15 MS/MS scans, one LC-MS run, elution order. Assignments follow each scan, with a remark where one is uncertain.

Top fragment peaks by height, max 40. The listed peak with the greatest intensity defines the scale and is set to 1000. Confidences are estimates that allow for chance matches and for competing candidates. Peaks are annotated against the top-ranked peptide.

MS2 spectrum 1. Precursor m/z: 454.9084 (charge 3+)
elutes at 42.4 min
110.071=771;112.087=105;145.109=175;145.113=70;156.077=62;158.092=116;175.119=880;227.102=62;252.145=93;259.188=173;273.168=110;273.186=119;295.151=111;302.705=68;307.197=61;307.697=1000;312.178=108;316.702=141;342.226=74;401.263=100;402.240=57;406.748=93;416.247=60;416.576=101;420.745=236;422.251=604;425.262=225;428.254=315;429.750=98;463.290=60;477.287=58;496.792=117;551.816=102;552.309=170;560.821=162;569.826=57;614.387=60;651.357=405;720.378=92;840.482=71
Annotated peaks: 175.119: y1 +R, 312.178: y2 +H, 425.262: y3 +I, 651.357: y5 +PE, 273.168: b1 +(itraq4)-Q, 273.186: b2++ +K(itraq4), 158.092: y1-NH3, 295.151: y2-NH3, 720.378: y6-H3PO4, 496.792: y7-H3PO4++, 614.387: b3-H3PO4, 307.697: b3-H3PO4++, 840.482: b5-H3PO4, 420.745: b5-H3PO4++, 477.287: b6-H3PO4++, 422.251: p-H3PO4+++, 227.102: int. PE, 110.071: imm H, 112.087: imm R-NH3, 145.109: cleaved tag
Matches:
- (itraq4)-QK(itraq4)S(ph)PEIHR (confidence 0.99)
Precursor error: -2.0 ppm
Cleavages seen: 6 of 7
Neutral mass: 1361.703 Da
Order not fixed by the main ion series: P4-E5

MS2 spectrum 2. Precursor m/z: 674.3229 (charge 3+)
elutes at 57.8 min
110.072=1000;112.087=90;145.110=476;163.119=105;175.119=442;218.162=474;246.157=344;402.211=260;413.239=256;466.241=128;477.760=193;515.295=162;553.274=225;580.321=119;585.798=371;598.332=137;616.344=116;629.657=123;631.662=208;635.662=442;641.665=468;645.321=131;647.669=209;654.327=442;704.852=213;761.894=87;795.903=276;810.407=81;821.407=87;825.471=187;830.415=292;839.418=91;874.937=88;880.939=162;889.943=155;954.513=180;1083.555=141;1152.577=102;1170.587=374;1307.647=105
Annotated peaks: 175.119: y1 +R, 466.241: y4 +SGF, 553.274: y5 +S, 825.471: y6 +K(itraq4), 413.239: y6++, 954.513: y7 +E, 477.760: y7++, 1083.555: y8 +E, 1170.587: y9 +S, 585.798: y9++, 1307.647: y10 +H, 654.327: y10++, 704.852: y11++ +T, 246.157: b1 +(itraq4)-T, 1152.577: y9-H2O, 645.321: y10-H2O++, 795.903: y13-H3PO4++, 839.418: y14-H3PO4++, 402.211: b3-H3PO4, 515.295: b4-H3PO4, 616.344: b5-H3PO4, 874.937: b14-H3PO4++, 218.162: a1, 641.665: p-H3PO4+++, 110.072: imm H, 112.087: imm R-NH3, 145.110: cleaved tag
Matches:
- (itraq4)-TSS(ph)LTHSEEK(itraq4)SSGFR (confidence 0.70)
- (itraq4)-TS(ph)SLTHSEEK(itraq4)SSGFR (confidence 0.25)
These differ only in where the modification sits.
Neutral mass: 2019.947 Da

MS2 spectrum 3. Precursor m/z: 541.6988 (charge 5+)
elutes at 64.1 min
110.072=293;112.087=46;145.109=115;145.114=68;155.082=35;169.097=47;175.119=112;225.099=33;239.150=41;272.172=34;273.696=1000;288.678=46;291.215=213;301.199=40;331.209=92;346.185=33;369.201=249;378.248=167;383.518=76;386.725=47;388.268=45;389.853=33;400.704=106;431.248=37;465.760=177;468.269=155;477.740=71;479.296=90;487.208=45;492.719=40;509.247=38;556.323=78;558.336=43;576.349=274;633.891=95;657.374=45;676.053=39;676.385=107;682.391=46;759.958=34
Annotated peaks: 291.215: y1 +K(itraq4), 378.248: y2 +S, 479.296: y3 +T, 576.349: y4 +P, 288.678: y4++, 633.891: y9++, 369.201: b2 +(itraq4)-SH, 468.269: b3 +V, 558.336: y4-H2O, 110.072: imm H, 112.087: imm R-NH3, 145.109: cleaved tag
Matches:
- (itraq4)-SHVLPEGRS(ph)PGPPALK(itraq4)HPTSK(itraq4) (confidence 0.90)
Precursor error: -0.4 ppm
Cleavages seen: 7 of 20
Neutral mass: 2703.458 Da
Order not fixed by the main ion series: S1-H2, L4-P12, P13-H17

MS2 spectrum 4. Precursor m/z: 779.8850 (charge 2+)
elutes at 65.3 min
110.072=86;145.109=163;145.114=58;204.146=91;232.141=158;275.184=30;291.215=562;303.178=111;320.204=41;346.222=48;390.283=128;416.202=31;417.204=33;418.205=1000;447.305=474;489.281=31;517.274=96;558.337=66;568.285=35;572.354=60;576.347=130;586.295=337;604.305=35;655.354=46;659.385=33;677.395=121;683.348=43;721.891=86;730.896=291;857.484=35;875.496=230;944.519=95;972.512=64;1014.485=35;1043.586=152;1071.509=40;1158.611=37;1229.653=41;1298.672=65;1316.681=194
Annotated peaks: 291.215: y1 +K(itraq4), 390.283: y2 +V, 447.305: y3 +G, 576.347: y4 +E, 677.395: y5 +T, 875.496: y7 +PT, 232.141: b1 +(itraq4)-S, 303.178: b2 +A, 418.205: b3 +D, 517.274: b4 +V, 558.337: y4-H2O, 659.385: y5-H2O, 857.484: y7-H2O, 944.519: y8-H3PO4, 1043.586: y9-H3PO4, 1158.611: y10-H3PO4, 1229.653: y11-H3PO4, 586.295: b5-H3PO4, 683.348: b6-H3PO4, 1014.485: b9-H3PO4, 1071.509: b10-H3PO4, 204.146: a1, 275.184: a2, 489.281: a4, 730.896: p-H3PO4++, 145.109: cleaved tag
Matches:
- (itraq4)-SADVS(ph)PTTEGVK(itraq4) (confidence 0.99)
Precursor error: +1.5 ppm
Cleavages seen: 10 of 11
Neutral mass: 1557.755 Da
Order not fixed by the main ion series: P6-T7

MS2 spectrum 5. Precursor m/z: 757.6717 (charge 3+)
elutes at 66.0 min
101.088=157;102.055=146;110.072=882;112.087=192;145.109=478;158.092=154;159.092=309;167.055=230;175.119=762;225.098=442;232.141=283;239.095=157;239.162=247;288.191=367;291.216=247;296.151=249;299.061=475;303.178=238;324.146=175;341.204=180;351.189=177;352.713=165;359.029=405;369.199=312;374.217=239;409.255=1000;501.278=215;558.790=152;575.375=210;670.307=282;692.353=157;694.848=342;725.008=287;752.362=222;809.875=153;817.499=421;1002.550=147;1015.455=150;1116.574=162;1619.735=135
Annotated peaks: 175.119: y1 +R, 303.178: y3 +GA, 575.375: y4 +K(itraq4), 288.191: y4++, 352.713: y5++ +E, 817.499: y6 +L, 409.255: y6++, 232.141: b1 +(itraq4)-S, 369.199: b2 +H, 670.307: b4 +WD, 158.092: y1-NH3, 501.278: y8-H3PO4++, 1116.574: y9-H3PO4, 558.790: y9-H3PO4++, 694.848: y12-H3PO4++, 752.362: y13-H3PO4++, 809.875: y14-H3PO4++, 351.189: b2-H2O, 341.204: a2, 725.008: p-H3PO4+++, 296.151: int. HW-CO, 324.146: int. HW, 102.055: imm E, 110.072: imm H, 112.087: imm R-NH3, 159.092: imm W, 145.109: cleaved tag
Matches:
- (itraq4)-SHWDDGTNDS(ph)DLEK(itraq4)GAR (confidence 0.99)
Precursor error: +3.9 ppm
Cleavages seen: 8 of 16
Neutral mass: 2269.993 Da
Order not fixed by the main ion series: W3-D4, D5-D11, G15-A16

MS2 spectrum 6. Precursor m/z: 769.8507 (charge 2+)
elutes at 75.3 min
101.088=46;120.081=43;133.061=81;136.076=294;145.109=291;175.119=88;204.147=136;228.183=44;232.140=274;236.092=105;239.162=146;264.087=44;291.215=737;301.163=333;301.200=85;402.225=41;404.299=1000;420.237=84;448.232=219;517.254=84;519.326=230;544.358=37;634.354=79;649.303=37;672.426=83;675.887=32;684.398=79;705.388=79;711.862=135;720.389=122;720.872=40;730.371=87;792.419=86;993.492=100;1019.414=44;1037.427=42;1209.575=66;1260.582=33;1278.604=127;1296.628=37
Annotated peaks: 291.215: y1 +K(itraq4), 404.299: y2 +I, 519.326: y3 +D, 634.354: y4 +D, 705.388: y5 +A, 792.419: y6 +S, 993.492: y8 +SN, 232.140: b1 +(itraq4)-S, 1209.575: y10-H3PO4, 301.163: b2-H3PO4, 448.232: b3-H3PO4, 649.303: b5-H3PO4, 1037.427: b9-H3PO4, 204.147: a1, 720.872: p-H3PO4++, 120.081: imm F, 145.109: cleaved tag
Matches:
- (itraq4)-SS(ph)FSNSADDIK(itraq4) (confidence 0.98)
Precursor error: -2.4 ppm
Cleavages seen: 8 of 10
Neutral mass: 1537.687 Da
Order not fixed by the main ion series: S2-F3, S4-N5

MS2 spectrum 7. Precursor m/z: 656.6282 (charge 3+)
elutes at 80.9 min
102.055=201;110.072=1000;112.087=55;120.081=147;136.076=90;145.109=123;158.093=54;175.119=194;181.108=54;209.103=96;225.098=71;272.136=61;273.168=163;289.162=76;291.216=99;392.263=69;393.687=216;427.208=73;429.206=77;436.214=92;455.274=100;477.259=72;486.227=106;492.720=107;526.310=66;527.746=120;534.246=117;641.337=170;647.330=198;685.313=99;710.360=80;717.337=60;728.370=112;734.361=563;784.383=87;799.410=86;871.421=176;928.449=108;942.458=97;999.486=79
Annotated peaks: 175.119: y1 +R, 289.162: y2 +N, 534.246: y4 +NM, 647.330: y5 +L, 734.361: y6 +S, 871.421: y7 +H, 436.214: y7++, 942.458: y8 +A, 273.168: b1 +(itraq4)-Q, 158.093: y1-NH3, 272.136: y2-NH3, 717.337: y6-NH3, 427.208: y7-H2O++, 527.746: y9-NH3++, 455.274: b3-H3PO4, 526.310: b4-H3PO4, 641.337: b5-H3PO4, 728.370: b6-H3PO4, 799.410: b7-H3PO4, 928.449: b8-H3PO4, 999.486: b9-H3PO4, 181.108: int. AH-CO, 209.103: int. AH, 225.098: int. HS, 102.055: imm E, 110.072: imm H, 112.087: imm R-NH3, 145.109: cleaved tag
Matches:
- (itraq4)-QLS(ph)ADSAEAHSLNMNR (confidence 0.95)
Precursor error: -3.2 ppm
Cleavages seen: 8 of 15
Neutral mass: 1966.863 Da
Order not fixed by the main ion series: L2-E8, N13-M14

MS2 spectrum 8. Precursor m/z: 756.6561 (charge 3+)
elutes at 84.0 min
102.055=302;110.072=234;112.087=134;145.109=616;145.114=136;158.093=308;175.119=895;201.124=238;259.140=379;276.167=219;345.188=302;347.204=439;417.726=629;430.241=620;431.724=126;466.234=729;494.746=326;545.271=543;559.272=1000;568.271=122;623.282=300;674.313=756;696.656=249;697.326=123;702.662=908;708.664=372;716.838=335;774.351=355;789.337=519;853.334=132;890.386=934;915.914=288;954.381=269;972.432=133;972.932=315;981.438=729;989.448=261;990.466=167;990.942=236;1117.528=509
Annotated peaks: 175.119: y1 +R, 276.167: y2 +T, 347.204: y3 +A, 623.282: y5 +EM(ox), 853.334: y7 +DD, 954.381: y8 +T, 431.724: b6++, 158.093: y1-NH3, 259.140: y2-NH3, 430.241: y4-CH4SO, 674.313: y6-CH4SO, 789.337: y7-CH4SO, 890.386: y8-CH4SO, 989.448: y9-CH4SO, 466.234: b7-H3PO4++, 494.746: b8-H3PO4++, 1117.528: b9-H3PO4, 559.272: b9-H3PO4++, 716.838: b12-H3PO4++, 774.351: b13-H3PO4++, 102.055: imm E, 112.087: imm R-NH3, 145.109: cleaved tag
Matches:
- (itraq4)-MLMRGES(ph)GEVTDDEM(ox)ATR (confidence 0.99)
Precursor error: +3.2 ppm
Cleavages seen: 7 of 17
Neutral mass: 2266.946 Da
Order not fixed by the main ion series: M1-E6, S7-V10, E14-M15

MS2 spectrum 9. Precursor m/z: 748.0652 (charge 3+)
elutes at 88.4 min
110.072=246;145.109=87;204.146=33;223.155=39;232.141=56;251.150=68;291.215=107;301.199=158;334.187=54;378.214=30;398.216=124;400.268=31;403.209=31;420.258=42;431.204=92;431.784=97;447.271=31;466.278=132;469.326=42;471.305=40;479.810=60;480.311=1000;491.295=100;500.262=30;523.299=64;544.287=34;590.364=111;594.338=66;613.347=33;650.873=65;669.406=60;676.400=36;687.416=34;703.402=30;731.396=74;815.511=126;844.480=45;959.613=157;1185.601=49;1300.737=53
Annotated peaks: 291.215: y1 +K(itraq4), 420.258: y2 +E, 491.295: y3 +A, 590.364: y4 +V, 431.784: y5++ +K(itraq4), 959.613: y6 +P, 480.311: y6++, 1300.737: y9 +PED, 650.873: y9++, 232.141: b1 +(itraq4)-S, 471.305: y6-H2O++, 398.216: b3-H3PO4, 594.338: b5-H3PO4, 731.396: b6-H3PO4, 844.480: b7-H3PO4, 1185.601: b10-H3PO4, 204.146: a1, 301.199: a2, 223.155: int. HL-CO, 251.150: int. HL, 334.187: int. PVH, 447.271: int. PVHL, 469.326: int. PK(itraq4)V, 669.406: int. PK(itraq4)VAE, 110.072: imm H, 145.109: cleaved tag
Matches:
- (itraq4)-SPS(ph)PVHLPEDPK(itraq4)VAEK(itraq4) (confidence 0.98)
Precursor error: -1.5 ppm
Cleavages seen: 8 of 15
Neutral mass: 2241.174 Da
Order not fixed by the main ion series: P2-L7, P8-D10

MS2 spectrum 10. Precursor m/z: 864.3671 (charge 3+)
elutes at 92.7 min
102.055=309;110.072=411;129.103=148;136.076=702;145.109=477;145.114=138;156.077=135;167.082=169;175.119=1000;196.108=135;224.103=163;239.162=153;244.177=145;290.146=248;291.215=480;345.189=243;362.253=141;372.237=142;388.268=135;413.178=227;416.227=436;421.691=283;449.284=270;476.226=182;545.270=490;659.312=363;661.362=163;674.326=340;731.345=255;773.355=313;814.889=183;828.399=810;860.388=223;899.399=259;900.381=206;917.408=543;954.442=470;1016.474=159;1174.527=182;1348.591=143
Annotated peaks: 175.119: y1 +R, 290.146: y2 +D, 476.226: y3 +W, 674.326: y5 +PT, 731.345: y6 +G, 828.399: y7 +P, 345.189: b2 +(itraq4)-AE, 416.227: b3 +A, 545.270: b4 +E, 659.312: b5 +N, 773.355: b6 +N, 860.388: b7 +S, 917.408: b8 +G, 1016.474: b9 +V, 954.442: y9-H3PO4, 1174.527: y11-H3PO4, 1348.591: y13-H3PO4, 899.399: b8-H2O, 900.381: b8-NH3, 102.055: imm E, 136.076: imm Y, 145.109: cleaved tag
Matches:
- (itraq4)-AEAENNSGVESSGYGS(ph)PGPTWDR (confidence 0.99)
Precursor error: +2.5 ppm
Cleavages seen: 14 of 22
Neutral mass: 2590.079 Da
Order not fixed by the main ion series: A1-E2, E10-S16, P19-T20

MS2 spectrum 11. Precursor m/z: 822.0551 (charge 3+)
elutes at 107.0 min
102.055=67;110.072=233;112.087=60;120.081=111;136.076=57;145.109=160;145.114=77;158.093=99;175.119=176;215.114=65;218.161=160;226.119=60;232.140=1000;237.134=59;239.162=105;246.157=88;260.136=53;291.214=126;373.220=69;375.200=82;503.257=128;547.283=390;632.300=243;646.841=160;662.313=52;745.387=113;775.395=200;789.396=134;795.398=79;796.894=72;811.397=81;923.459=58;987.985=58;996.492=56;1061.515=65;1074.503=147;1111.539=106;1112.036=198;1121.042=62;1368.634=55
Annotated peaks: 175.119: y1 +R, 232.140: y2 +G, 547.283: y5 +SLD, 662.313: y6 +D, 775.395: y7 +L, 1074.503: y10 +PSD, 246.157: b1 +(itraq4)-T, 375.200: b2 +E, 503.257: b3 +Q, 632.300: b4 +E, 745.387: b5 +L, 158.093: y1-NH3, 215.114: y2-NH3, 1368.634: y13-H3PO4, 811.397: y15-H3PO4++, 996.492: y18-H3PO4++, 646.841: b10-H3PO4++, 218.161: a1, 789.396: p-H3PO4+++, 226.119: int. PQ, 102.055: imm E, 112.087: imm R-NH3, 145.109: cleaved tag
Matches:
- (itraq4)-TEQELPRPQS(ph)PSDLDSLDGR (confidence 0.99)
Precursor error: +1.4 ppm
Cleavages seen: 11 of 19
Neutral mass: 2463.143 Da
Order not fixed by the main ion series: P6-S10, P11-D13, S16-D18

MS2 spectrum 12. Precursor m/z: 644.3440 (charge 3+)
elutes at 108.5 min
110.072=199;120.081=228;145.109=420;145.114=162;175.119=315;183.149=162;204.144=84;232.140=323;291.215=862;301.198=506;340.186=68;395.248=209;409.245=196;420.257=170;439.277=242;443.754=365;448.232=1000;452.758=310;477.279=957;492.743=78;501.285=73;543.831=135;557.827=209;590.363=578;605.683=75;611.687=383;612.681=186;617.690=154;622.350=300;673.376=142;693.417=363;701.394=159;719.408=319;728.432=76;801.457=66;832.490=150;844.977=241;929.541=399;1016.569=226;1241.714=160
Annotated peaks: 291.215: y1 +K(itraq4), 420.257: y2 +E, 477.279: y3 +G, 590.363: y4 +L, 719.408: y5 +E, 832.490: y6 +L, 929.541: y7 +P, 1016.569: y8 +S, 693.417: y10++ +PK(itraq4), 232.140: b1 +(itraq4)-S, 701.394: y5-H2O, 801.457: y12-H3PO4++, 448.232: b3-H3PO4, 409.245: b5-H3PO4++, 452.758: b6-H3PO4++, 492.743: b6-H2O++, 501.285: b7-H3PO4++, 557.827: b8-H3PO4++, 622.350: b9-H3PO4++, 204.144: a1, 611.687: p-H3PO4+++, 340.186: int. PLE, 120.081: imm F, 145.109: cleaved tag
Matches:
- (itraq4)-SFS(ph)PK(itraq4)SPLELGEK(itraq4) (confidence 0.99)
Precursor error: -4.0 ppm
Cleavages seen: 10 of 12
Neutral mass: 1930.010 Da
Order not fixed by the main ion series: F2-S3, P4-K5

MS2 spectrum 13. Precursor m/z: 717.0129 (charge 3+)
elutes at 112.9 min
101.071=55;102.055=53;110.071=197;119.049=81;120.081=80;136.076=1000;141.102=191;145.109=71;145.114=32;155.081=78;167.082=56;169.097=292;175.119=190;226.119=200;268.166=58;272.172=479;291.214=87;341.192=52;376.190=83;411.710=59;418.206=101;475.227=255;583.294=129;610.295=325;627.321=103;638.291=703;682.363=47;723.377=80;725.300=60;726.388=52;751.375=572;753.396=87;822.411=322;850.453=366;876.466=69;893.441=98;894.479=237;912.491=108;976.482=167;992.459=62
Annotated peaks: 175.119: y1 +R, 272.172: y2 +P, 725.300: y6, 992.459: y9 +PAV, 418.206: b3 +(itraq4)-GSE, 475.227: b4 +G, 638.291: b5 +Y, 751.375: b6 +L, 822.411: b7 +A, 893.441: b8 +A, 341.192: y3-H3PO4, 627.321: y6-H3PO4, 726.388: y7-H3PO4, 894.479: y9-H3PO4, 976.482: b9-H2O, 610.295: a5, 723.377: a6, 141.102: int. PA-CO, 169.097: int. PA, 268.166: int. PAV, 101.071: imm Q, 102.055: imm E, 136.076: imm Y, 145.109: cleaved tag
Matches:
- (itraq4)-GSEGYLAATYPAVGQTS(ph)PR (confidence 0.90)
Precursor error: +7.4 ppm
Cleavages seen: 10 of 18
Neutral mass: 2148.017 Da
Order not fixed by the main ion series: G1-E3, T9-Y10, P11-V13, G14-S17

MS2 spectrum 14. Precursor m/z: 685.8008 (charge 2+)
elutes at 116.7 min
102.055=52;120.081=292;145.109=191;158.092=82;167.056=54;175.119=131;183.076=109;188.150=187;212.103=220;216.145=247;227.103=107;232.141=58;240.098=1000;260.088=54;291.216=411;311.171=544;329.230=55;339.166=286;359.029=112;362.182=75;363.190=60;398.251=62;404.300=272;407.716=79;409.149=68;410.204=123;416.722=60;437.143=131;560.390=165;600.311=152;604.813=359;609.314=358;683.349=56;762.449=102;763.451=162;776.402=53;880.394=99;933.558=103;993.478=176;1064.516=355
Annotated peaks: 175.119: y1 +R, 232.141: y2 +G, 216.145: b1 +(itraq4)-A, 329.230: b2 +I, 158.092: y1-NH3, 362.182: y3-NH3, 609.314: y5-CH4SO, 398.251: b3-H3PO4, 600.311: b5-H3PO4, 188.150: a1, 120.081: imm F, 145.109: cleaved tag
Matches:
- (itraq4)-AIS(ph)SDM(ox)FFGR (confidence 0.80)
- (itraq4)-AISS(ph)DM(ox)FFGR (confidence 0.20)
These differ only in where the modification sits.
Neutral mass: 1369.587 Da

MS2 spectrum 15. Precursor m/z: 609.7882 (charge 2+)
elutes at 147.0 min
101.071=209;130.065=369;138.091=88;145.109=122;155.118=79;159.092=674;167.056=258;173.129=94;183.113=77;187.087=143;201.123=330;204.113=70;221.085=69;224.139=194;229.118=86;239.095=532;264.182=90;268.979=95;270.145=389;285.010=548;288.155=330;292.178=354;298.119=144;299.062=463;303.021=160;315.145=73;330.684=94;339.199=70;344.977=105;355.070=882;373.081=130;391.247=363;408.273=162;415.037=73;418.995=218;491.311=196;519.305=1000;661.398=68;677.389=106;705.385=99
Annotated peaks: 292.178: b1 +(itraq4)-F, 391.247: b2 +V, 519.305: b3 +Q, 705.385: b4 +W, 201.123: y2-H3PO4, 288.155: y3-H3PO4, 264.182: a1, 491.311: a3, 677.389: a4, 101.071: imm Q, 159.092: imm W, 145.109: cleaved tag
Matches:
- (itraq4)-FVQWQSS(ph)I (confidence 0.55)
- (itraq4)-FVQWQS(ph)SI (confidence 0.45)
These differ only in where the modification sits.
Neutral mass: 1217.562 Da

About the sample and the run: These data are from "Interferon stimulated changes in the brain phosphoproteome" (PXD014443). Material from Mus musculus was analysed. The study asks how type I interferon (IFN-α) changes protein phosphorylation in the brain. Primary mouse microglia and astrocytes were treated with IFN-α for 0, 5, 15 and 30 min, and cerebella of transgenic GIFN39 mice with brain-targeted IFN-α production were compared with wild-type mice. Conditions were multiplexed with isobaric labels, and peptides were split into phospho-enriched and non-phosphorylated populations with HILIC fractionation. Experimental condition: material: primary astrocytes; extract: singly phosphorylated peptides; fraction: 2. Digested with trypsin. Mass spectrometer used: Q Exactive.